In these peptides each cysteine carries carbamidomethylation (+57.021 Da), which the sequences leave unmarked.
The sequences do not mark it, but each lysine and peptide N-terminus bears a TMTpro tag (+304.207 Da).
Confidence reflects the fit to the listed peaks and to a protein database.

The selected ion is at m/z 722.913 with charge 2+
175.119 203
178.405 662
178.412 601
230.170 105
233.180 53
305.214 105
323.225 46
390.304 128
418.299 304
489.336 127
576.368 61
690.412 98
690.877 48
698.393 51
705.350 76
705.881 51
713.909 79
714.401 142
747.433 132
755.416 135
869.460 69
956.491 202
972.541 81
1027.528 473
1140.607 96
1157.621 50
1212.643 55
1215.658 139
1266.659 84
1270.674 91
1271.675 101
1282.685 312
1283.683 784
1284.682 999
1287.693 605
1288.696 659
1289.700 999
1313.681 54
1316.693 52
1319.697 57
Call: IASNGPQGQIR
Match probability: 99%
PTMs: only the fixed ones
Monoisotopic mass: 1443.8119 Da
Explained intensity: 28%
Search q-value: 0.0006
Protein: Inactive tyrosine-protein kinase 7 (PTK7, Q13308)
Taxon: Homo sapiens
Neutral mass: 1443.811 Da
Cleavage: one end was not made by the enzyme
Residues the ladder does not order: P6-Q7, G8-Q9
Peak annotations: y1 (175.119), intact tag (305.214), a1 (390.304), b1 (418.299), b2 (489.336), b3 (576.368), b4 (690.412), y6 (698.393), prec-H2O²⁺ (713.909), prec-NH3²⁺ (714.401), b5 (747.433), y7 (755.416), y8 (869.460), y9 (956.491), b7 (972.541), y10 (1027.528), b9-NH3 (1140.607), b9 (1157.621)

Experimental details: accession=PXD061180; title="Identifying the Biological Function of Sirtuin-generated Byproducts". Taxonomy: Homo sapiens. Sample details: strain: HCT116; material: cell lysate; extract: soluble fraction after 48-58 °C heat gradient; multiplexed treatments: water control, O-acetyl-ADP-ribose, ADP-ribose, nicotinamide, NAD, AMP (1 mM each). For digestion, trypsin was used. Instrument used: Orbitrap Fusion Lumos. Fragmentation used: HCD.